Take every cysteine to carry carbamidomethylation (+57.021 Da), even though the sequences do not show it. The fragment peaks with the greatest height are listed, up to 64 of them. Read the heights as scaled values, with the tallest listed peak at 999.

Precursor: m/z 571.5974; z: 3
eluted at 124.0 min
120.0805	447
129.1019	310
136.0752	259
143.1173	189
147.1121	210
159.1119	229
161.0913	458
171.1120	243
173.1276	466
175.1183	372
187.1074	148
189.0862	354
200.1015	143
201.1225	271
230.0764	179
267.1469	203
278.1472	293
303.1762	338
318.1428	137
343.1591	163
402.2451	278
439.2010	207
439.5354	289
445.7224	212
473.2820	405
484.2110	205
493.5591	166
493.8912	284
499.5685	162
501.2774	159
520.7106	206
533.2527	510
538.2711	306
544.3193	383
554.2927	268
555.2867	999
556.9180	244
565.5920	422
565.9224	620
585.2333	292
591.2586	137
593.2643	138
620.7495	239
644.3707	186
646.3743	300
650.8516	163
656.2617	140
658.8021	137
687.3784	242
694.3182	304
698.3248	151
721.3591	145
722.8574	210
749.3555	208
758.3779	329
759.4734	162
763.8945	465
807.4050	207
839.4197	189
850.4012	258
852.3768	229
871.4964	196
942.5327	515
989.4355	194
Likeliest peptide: DTTTIVAEGNEAAVGAR, carrying a calcium ion in place of two protons (+37.947 Da) at an undetermined site, probability 40%
Measured neutral mass: 1711.770 Da
Peak identities: y1+ at 175.1183, y3+ at 303.1762, y4+ at 402.2451, y5+ at 473.2820, y6+ at 544.3193, y12++ at 591.2586, y14++ at 698.3248, y15+++ at 499.5685, y16+++ at 533.2527, a2+ at 189.0862, precursor-H2O+++ at 565.5920, precursor-NH3+++ at 565.9224

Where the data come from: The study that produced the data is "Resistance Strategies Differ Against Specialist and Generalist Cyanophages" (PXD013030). Sample details: organism: Synechococcus; treatment: cyanophage infection. The proteins underwent trypsin digestion. Instrument: Q Exactive (fragmentation by HCD).